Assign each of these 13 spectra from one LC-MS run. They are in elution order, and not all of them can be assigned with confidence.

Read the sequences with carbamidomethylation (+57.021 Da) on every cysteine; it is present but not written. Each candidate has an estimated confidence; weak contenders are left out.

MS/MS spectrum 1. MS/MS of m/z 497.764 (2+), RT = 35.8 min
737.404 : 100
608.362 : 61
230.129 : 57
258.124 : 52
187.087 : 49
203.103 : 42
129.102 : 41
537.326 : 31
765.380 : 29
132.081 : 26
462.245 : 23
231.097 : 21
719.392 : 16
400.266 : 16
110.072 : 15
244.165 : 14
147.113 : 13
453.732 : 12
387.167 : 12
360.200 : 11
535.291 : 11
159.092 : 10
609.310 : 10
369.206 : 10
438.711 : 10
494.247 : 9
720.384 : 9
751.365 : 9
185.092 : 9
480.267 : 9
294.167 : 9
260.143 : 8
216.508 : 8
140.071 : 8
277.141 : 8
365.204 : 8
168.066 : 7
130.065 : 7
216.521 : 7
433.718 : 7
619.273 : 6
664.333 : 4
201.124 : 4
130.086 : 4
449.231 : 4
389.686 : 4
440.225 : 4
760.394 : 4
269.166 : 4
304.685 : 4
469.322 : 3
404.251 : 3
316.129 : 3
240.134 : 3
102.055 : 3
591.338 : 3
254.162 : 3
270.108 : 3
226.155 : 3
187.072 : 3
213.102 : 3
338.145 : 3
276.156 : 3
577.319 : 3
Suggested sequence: AWEAHRPK
P(correct): 0.99
Elemental formula: C45H67N15O11
Measured neutral mass: 993.513 Da
Peptide ends: one end was not made by the enzyme
Peak assignments:
- imm. E, 102.055
- imm. H, 110.072
- y1-H2O, 129.102
- y1-NH3, 130.086
- y1, 147.113
- imm. W, 159.092
- y2-H2O, 226.155
- a2, 230.129
- y2, 244.165
- internal-RP, 254.162
- b2, 258.124
- y4^2, 269.166
- internal-HR, 294.167
- y5^2, 304.685
- internal-WE, 316.129
- internal-EAH, 338.145
- y6-H2O^2, 360.200
- internal-AHR, 365.204
- y6^2, 369.206
- b3, 387.167
- y3, 400.266
- y7-NH3^2, 453.732
- y7^2, 462.245
- internal-EAHR, 494.247
- y4, 537.326
- y5-NH3, 591.338
- y5, 608.362
- y6-H2O, 719.392
- y6-NH3, 720.384
- y6, 737.404
- b6, 751.365

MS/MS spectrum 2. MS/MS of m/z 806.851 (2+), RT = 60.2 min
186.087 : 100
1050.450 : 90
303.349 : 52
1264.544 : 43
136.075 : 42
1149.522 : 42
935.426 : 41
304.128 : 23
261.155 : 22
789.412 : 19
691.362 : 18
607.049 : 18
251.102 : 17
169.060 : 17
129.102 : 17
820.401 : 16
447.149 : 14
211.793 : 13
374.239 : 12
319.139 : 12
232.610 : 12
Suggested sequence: ANYDVDN[+0.9840]QTSELDK
P(correct): 0.85
Elemental formula: C66H101N17O30
Measured neutral mass: 1611.687 Da
Peak assignments:
- y1-H2O, 129.102
- imm. Y, 136.075
- b2-NH3, 169.060
- b2, 186.087
- b4-NH3, 447.149
- y7, 820.401
- y8, 935.426
- y9, 1050.450
- y10, 1149.522
- y11, 1264.544

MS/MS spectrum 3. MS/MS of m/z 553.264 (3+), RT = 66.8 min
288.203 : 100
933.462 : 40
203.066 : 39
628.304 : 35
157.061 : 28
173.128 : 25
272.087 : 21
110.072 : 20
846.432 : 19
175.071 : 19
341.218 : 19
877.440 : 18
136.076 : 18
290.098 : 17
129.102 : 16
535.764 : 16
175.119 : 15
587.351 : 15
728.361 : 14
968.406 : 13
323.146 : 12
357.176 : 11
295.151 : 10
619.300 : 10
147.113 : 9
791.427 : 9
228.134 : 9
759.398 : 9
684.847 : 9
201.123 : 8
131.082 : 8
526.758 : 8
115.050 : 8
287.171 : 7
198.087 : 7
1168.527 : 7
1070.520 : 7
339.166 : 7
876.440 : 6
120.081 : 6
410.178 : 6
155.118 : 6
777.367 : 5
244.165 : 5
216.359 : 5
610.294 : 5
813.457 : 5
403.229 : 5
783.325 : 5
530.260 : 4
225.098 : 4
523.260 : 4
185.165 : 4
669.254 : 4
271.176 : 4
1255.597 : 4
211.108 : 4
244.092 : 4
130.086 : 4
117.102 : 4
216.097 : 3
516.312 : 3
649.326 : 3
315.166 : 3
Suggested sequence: unidentified
Measured neutral mass: 1656.770 Da

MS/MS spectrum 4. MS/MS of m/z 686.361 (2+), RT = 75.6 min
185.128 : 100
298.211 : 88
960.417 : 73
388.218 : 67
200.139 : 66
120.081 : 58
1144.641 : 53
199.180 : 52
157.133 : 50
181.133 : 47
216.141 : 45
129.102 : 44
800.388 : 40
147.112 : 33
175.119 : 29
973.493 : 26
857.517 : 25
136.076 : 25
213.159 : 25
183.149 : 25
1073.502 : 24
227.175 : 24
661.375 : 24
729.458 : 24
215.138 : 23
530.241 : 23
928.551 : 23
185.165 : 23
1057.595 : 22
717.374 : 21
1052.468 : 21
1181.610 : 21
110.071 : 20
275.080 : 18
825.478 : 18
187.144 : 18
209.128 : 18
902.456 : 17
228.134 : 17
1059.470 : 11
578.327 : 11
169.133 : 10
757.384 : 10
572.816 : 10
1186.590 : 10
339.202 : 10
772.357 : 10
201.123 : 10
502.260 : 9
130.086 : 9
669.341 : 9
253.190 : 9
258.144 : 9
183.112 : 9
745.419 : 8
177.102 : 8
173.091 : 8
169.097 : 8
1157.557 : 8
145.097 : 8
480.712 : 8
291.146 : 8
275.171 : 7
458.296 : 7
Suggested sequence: AILICNPSNPSGK at M+1
P(correct): 0.99
Elemental formula: C58H99N17O19S
Measured neutral mass: 1370.707 Da (M+1 peak)
Peak assignments:
- y1-H2O, 129.102
- y1-NH3, 130.086
- y1, 147.112
- a2, 157.133
- b2, 185.128
- b3, 298.211
- y4, 388.218
- y9^2, 480.712
- y5, 502.260
- y8, 800.388
- y9, 960.417
- y10, 1073.502
- y11, 1186.590

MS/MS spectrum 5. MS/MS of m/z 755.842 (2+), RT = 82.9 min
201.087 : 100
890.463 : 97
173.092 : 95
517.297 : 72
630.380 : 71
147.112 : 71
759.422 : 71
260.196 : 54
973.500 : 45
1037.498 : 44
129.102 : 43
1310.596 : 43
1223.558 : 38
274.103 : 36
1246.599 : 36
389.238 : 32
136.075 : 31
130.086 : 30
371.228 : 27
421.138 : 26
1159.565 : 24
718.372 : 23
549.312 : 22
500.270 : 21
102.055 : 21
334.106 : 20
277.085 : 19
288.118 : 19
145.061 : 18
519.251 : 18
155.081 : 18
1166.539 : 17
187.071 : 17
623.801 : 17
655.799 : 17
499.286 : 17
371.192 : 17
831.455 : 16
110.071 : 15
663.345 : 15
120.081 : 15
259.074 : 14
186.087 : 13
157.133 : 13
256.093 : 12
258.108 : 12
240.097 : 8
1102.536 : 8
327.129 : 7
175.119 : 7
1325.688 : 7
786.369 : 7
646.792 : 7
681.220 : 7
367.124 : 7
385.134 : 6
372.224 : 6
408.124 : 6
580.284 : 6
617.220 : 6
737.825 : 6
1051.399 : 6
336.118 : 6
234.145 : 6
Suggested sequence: AESS[+27.9949]EM[+15.9949]MAIQELK
P(correct): 0.55
Close rivals: AESS[+27.9949]EMM[+15.9949]AIQELK (0.35)
Measured neutral mass: 1509.669 Da
Peak assignments (first sequence):
- imm. E, 102.055
- y1-H2O, 129.102
- y1-NH3, 130.086
- y1, 147.112
- a2, 173.092
- b2, 201.087
- internal-QE-H2O, 240.097
- internal-QE, 258.108
- internal-EM[+15.9949]-H2O, 259.074
- y2, 260.196
- internal-EM[+15.9949], 277.085
- b3, 288.118
- internal-IQE, 371.192
- y3-H2O, 371.228
- b4-H2O, 385.134
- y3, 389.238
- internal-EM[+15.9949]M, 408.124
- y4-H2O, 499.286
- y4-NH3, 500.270
- y4, 517.297
- y11-CH4SO^2, 623.801
- y5, 630.380
- y11-H2O^2, 646.792
- y11^2, 655.799
- y10-CH4SO, 1159.565
- y10, 1223.558
- y11-CH4SO, 1246.599
- y11, 1310.596

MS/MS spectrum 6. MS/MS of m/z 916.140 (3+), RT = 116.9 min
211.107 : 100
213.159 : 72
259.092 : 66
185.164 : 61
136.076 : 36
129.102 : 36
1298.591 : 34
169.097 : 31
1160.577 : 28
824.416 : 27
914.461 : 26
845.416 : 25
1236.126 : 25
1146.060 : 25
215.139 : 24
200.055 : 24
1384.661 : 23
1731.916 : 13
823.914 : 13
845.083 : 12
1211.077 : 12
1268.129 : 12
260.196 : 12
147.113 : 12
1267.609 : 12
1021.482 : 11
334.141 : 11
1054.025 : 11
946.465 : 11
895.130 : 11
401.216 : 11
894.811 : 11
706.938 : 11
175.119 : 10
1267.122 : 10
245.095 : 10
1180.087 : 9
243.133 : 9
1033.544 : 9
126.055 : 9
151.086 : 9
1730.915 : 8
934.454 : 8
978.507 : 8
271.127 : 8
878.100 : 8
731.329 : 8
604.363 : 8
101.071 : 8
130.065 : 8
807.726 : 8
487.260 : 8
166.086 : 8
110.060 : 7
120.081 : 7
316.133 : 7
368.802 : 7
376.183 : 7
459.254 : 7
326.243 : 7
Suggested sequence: LVIENSSKPMPFELGDEKVNEEIK at M+1
P(correct): 0.90
Elemental formula: C121H197N29O41S
Measured neutral mass: 2745.398 Da (M+1 peak)
Peak assignments:
- imm. F, 120.081
- y1-H2O, 129.102
- y1, 147.113
- a2, 185.164
- b2, 213.159
- y2, 260.196
- b3, 326.243
- y14^2, 823.914
- y14^2 13C, 824.416
- y22^3, 845.083
- y22^3 13C, 845.416
- y20^2, 1146.060
- y10, 1160.577
- y22^2, 1267.122

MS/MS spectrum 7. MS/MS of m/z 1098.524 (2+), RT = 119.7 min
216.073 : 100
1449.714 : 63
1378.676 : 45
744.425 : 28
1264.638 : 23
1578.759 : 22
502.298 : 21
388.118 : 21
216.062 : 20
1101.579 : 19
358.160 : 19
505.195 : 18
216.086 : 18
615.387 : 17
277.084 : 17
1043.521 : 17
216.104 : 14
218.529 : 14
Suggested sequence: no confident match
Measured neutral mass: 2195.033 Da

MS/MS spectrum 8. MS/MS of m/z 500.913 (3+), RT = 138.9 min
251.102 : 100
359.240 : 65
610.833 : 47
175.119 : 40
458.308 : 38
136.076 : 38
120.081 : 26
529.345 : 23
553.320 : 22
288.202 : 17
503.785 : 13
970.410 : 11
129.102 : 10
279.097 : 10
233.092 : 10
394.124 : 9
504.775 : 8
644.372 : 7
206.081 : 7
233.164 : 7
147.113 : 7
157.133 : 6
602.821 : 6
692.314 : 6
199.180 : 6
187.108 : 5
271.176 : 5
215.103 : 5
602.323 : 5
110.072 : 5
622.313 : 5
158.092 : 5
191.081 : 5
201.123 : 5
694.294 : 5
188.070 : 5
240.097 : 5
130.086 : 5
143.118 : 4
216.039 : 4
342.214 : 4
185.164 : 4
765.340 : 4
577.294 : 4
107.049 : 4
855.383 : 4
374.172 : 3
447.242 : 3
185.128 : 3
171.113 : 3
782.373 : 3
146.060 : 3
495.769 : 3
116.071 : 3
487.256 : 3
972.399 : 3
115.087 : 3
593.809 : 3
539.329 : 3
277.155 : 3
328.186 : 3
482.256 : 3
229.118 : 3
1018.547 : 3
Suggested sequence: DYDVLLNDAVALR and an aluminium ion in place of three protons (+23.958 Da), position not fixed by the fragments
P(correct): 0.90
Measured neutral mass: 1499.717 Da
Peak assignments:
- imm. Y, 136.076
- internal-AV-CO, 143.118
- internal-AL-CO, 157.133
- y1-NH3, 158.092
- internal-AV, 171.113
- y1, 175.119
- internal-AL, 185.128
- internal-DV-CO, 187.108
- internal-DV, 215.103
- a2, 251.102
- y2-NH3, 271.176
- b2, 279.097
- y2, 288.202
- internal-DVL, 328.186
- y3-NH3, 342.214
- y3, 359.240
- b3, 394.124
- y4, 458.308
- y9-H2O^2, 495.769
- y9^2, 504.775
- y5, 529.345
- y11-H2O^2, 602.821
- y7-NH3, 765.340
- y7, 782.373

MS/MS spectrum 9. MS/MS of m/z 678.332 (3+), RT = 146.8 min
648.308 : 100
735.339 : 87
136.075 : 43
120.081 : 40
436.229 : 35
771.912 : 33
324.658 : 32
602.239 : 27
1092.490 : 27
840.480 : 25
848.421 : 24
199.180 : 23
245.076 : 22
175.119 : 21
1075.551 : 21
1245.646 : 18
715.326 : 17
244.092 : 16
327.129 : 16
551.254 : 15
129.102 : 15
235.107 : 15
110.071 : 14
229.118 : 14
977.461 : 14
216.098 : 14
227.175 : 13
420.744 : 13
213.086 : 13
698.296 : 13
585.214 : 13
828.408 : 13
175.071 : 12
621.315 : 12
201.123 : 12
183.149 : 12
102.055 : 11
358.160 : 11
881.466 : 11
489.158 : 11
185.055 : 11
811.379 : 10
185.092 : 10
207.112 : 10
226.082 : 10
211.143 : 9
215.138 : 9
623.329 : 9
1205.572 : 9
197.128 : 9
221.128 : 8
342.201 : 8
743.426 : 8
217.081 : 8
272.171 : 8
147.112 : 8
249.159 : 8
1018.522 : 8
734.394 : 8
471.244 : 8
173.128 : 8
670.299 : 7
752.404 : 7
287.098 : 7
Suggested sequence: DSN[+0.9840]GNIILIDELSPDNFR
P(correct): 0.90
Close rivals: DSNGN[+0.9840]IILIDELSPDNFR (0.05)
Elemental formula: C87H137N23O33
Measured neutral mass: 2031.974 Da
Peak assignments (first sequence):
- imm. E, 102.055
- imm. F, 120.081
- internal-LS-CO, 173.128
- a2, 175.071
- y1, 175.119
- b2-H2O, 185.055
- internal-SP, 185.092
- internal-II-CO, 199.180
- internal-LS, 201.123
- internal-PD, 213.086
- internal-DE-CO, 217.081
- internal-II, 227.175
- internal-ID, 229.118
- internal-DE, 245.076
- internal-N[+0.9840]GN, 287.098
- y5^2, 324.658
- internal-PDN, 327.129
- internal-LID, 342.201
- internal-IDE, 358.160
- y3, 436.229
- internal-LIDE, 471.244
- b5, 489.158
- y4, 551.254
- b6-NH3, 585.214
- b6, 602.239
- y5, 648.308
- b7-NH3, 698.296
- b7, 715.326
- y6, 735.339
- b8-NH3, 811.379
- b8, 828.408
- y7, 848.421
- y8, 977.461
- y9, 1092.490
- y10, 1205.572

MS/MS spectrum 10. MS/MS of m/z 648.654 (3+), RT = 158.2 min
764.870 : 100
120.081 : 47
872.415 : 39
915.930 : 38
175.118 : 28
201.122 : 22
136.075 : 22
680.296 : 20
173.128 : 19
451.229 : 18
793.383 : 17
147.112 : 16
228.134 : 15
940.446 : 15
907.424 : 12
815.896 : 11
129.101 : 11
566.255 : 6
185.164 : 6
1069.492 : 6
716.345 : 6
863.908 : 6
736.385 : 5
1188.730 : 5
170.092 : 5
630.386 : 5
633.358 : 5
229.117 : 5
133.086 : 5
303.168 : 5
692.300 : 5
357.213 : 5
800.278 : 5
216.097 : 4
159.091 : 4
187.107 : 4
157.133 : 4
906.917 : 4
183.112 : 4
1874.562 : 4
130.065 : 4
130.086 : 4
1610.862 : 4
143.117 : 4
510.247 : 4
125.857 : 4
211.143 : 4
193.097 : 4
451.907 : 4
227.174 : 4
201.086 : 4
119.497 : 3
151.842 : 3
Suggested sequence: LSNTPGALVEFLNDFER and a sodium ion in place of a proton (+21.982 Da), position not fixed by the fragments
P(correct): 0.90
Measured neutral mass: 1942.940 Da
Peak assignments:
- imm. F, 120.081
- a2, 173.128
- y1, 175.118
- b2-H2O, 183.112
- b2, 201.122
- internal-NT, 216.097
- internal-LN, 228.134
- y3, 451.229
- y4, 566.255
- y5, 680.296
- y12^2, 716.345
- y13^2, 764.870
- y6, 793.383
- y15-NH3^2, 863.908
- y15^2, 872.415
- y16-NH3^2, 907.424
- y16^2, 915.930
- y7, 940.446

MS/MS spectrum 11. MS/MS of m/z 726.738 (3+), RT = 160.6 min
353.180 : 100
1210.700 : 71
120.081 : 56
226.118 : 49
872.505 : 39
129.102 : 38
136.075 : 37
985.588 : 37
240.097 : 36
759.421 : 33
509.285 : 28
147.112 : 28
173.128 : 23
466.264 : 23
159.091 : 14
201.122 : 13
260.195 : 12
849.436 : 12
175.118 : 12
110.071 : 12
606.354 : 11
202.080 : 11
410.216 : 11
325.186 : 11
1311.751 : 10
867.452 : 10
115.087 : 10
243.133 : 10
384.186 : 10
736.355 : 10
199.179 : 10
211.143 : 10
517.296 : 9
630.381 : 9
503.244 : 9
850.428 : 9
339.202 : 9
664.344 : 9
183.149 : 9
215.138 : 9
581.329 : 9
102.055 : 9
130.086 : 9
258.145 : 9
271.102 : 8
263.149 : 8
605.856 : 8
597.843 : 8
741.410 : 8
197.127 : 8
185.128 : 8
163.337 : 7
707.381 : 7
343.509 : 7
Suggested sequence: AN[-17.0265]ALISNSLTPQLLELEQIK
P(correct): 0.70
Measured neutral mass: 2177.192 Da
Peak assignments:
- imm. E, 102.055
- y1-H2O, 129.102
- y1-NH3, 130.086
- y1, 147.112
- internal-IS-CO, 173.128
- internal-AL, 185.128
- internal-LT-H2O, 197.127
- internal-IS, 201.122
- internal-SN, 202.080
- internal-LT, 215.138
- internal-PQ, 226.118
- b3, 240.097
- internal-LE, 243.133
- y2, 260.195
- a4, 325.186
- internal-PQL, 339.202
- b4, 353.180
- b5, 466.264
- y4, 517.296
- internal-PQLLE, 581.329
- y10^2, 605.856
- y10^2 13C, 606.354
- y5, 630.381
- b8-H2O, 736.355
- y6-H2O, 741.410
- y6, 759.421
- b9-H2O, 849.436
- b9-NH3, 850.428
- b9, 867.452
- y7, 872.505
- y8, 985.588
- y10, 1210.700
- y11, 1311.751

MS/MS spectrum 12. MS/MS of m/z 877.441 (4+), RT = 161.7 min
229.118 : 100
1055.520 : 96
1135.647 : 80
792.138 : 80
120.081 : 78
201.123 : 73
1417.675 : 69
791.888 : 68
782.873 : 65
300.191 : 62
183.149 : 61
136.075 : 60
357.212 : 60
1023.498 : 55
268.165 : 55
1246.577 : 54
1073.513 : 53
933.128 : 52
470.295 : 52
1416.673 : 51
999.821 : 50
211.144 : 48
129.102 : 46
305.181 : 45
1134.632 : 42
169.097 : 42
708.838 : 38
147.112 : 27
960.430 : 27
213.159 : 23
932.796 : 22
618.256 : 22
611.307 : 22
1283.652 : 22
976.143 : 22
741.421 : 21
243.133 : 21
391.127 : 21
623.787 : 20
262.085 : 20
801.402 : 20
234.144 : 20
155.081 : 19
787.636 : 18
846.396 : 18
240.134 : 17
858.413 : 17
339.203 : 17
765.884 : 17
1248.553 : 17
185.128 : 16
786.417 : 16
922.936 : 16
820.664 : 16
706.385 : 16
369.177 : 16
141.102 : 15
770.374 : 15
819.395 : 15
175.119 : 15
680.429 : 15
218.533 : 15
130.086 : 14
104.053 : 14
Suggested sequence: IDLPAAEPERVLEEVEDAIGLDCTEHSLVSAK at M+1
P(correct): 0.45
Close rivals: IDLPAAEPERVLEEVEDAIGIDCTEHSLVSAK at M+1 (0.45)
Measured neutral mass: 3505.735 Da (M+1 peak)
Peak assignments (first sequence):
- y1-H2O, 129.102
- y1-NH3, 130.086
- y1, 147.112
- a2, 201.123
- b2, 229.118
- internal-PAA, 240.134
- internal-SLV, 300.191
- y3, 305.181
- internal-PAAE, 369.177
- internal-CTE, 391.127
- y11^2, 623.787
- y13^2, 708.838
- y7, 741.421
- y15-H2O^2, 791.888
- y16^2, 858.413
- y17^2, 922.936
- y25^3, 932.796
- y25^3 13C, 933.128
- y29^3, 1055.520
- y11, 1246.577
- y13, 1416.673
- y13 13C, 1417.675

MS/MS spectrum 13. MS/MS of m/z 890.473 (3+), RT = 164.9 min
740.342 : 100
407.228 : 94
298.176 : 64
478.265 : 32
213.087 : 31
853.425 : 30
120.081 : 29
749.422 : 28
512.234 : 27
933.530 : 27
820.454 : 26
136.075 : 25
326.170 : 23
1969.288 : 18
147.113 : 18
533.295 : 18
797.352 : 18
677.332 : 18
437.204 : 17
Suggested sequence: [+26.0157]-EGIEGIDLIVANTDAQALAASIAPYK
P(correct): 0.40
Measured neutral mass: 2668.397 Da
Peak assignments:
- imm. Y, 136.075
- y1, 147.113
- b2, 213.087
- a3, 298.176
- b3, 326.170
- y3, 407.228
- b4-H2O, 437.204
- y4, 478.265
- b5, 512.234
- b7, 740.342
- y7, 749.422
- y8, 820.454
- b8, 853.425
- y9, 933.530

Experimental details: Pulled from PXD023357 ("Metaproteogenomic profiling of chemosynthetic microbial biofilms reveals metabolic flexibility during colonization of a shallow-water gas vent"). Conditions of this sample: organism: microbial mat metagenome (Epsilon- and Gammaproteobacteria); material: filamentous microbial biofilm; setting: shallow-water marine gas vent, about 3 m depth; extract: total protein, Laemmli buffer and urea, in-gel trypsin digest; method: label-free nanoLC-MS/MS, C18, Q Exactive HF, data-dependent acquisition. The peptides come from proteins digested with trypsin.